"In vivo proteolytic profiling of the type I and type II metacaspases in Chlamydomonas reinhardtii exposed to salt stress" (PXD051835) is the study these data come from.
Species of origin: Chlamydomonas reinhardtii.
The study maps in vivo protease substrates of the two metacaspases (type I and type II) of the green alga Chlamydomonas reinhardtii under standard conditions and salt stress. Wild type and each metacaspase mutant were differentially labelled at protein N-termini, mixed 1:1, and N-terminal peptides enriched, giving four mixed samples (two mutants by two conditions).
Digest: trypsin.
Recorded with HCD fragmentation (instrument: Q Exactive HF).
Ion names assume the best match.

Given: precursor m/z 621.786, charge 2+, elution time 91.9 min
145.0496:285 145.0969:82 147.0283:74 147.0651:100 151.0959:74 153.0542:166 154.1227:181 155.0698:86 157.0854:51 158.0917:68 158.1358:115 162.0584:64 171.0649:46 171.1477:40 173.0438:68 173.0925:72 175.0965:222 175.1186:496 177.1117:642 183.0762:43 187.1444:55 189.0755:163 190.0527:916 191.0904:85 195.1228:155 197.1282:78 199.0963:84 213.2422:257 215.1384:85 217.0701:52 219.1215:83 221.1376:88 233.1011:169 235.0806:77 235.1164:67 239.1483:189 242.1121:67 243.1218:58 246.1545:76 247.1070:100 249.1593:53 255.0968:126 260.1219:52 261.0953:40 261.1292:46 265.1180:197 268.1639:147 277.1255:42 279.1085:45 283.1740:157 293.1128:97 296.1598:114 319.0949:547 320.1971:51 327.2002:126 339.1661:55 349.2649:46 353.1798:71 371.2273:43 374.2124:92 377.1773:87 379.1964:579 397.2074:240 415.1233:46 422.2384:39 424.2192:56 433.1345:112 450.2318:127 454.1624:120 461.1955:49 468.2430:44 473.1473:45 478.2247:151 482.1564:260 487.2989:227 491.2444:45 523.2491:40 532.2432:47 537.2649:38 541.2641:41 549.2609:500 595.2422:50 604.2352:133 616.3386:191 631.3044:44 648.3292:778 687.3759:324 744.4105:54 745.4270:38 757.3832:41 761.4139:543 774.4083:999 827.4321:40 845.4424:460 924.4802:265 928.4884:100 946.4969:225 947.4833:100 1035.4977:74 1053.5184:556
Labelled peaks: 175.1186 is y1 | 377.1773 is y3 | 478.2247 is y4 | 549.2609 is y5 | 648.3292 is y6 | 761.4139 is y7 | 924.4802 is y8 | 1053.5184 is y9 | 190.0527 is b1 | 319.0949 is b2 | 482.1564 is b3 | 595.2422 is b4 | 158.0917 is y1-NH3 | 461.1955 is y4-NH3 | 631.3044 is y6-NH3 | 255.0968 is b2-CH4SO | 162.0584 is a1 | 454.1624 is a3 | 242.1121 is internal ATS-H2O | 260.1219 is internal ATS
Best match: (+42.01)-M(+15.99)EYIVATSDR
Confidence: 99%
PTMs: acetylation on the N-terminus and oxidation on M1
Molecular formula: C52H83N13O20S
Calculated mass: 1241.5598 Da
Cleavages seen: 8 of 9
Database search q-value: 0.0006
Organism: Chlamydomonas reinhardtii
Order taken from the database: S8-D9